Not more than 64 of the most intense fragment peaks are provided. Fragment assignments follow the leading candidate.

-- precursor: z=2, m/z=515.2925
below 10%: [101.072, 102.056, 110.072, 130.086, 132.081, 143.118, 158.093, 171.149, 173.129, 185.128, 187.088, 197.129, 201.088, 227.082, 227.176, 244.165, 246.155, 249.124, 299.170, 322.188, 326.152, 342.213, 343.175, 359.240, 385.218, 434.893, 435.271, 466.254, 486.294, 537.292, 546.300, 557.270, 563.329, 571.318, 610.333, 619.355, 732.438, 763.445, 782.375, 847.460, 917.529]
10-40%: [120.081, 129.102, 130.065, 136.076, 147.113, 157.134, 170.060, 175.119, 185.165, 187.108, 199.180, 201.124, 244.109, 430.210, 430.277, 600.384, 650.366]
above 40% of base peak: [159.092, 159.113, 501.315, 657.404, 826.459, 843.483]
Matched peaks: y(1) at 175.12, y(2) at 246.16, y(3) at 359.24, y(4) at 430.28, y(5) at 501.32, y(6) at 600.38, y(7) at 657.40, y(8) at 843.48, b(2) at 187.11, b(4) at 430.21, y(1)-NH3 at 158.09, y(3)-NH3 at 342.21, y(8)-NH3 at 826.46, a(2) at 159.11, internal-AL-CO at 157.13, internal-AL at 185.13, internal-WG at 244.11, internal-GVAA at 299.17, internal-VWG at 343.18, Imm-W at 159.09
Candidate peptides:
#1 SVWGVAALAR 0.90
Monoisotopic mass: 1028.5767 Da; Precursor mass error: -6.1 ppm; Backbone bonds with an ion: 8 of 9; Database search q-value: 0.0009; Protein's organism: Trypanosoma brucei

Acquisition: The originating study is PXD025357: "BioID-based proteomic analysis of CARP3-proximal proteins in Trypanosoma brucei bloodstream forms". Sample species: Trypanosoma brucei. Conditions of this sample: material: cells; time: bloodstream form. Proteins were subjected to digestion with trypsin. Data were collected on Q Exactive. Peaks come from MaxQuant's processed lists, in which most multiply charged fragments are given as 1+.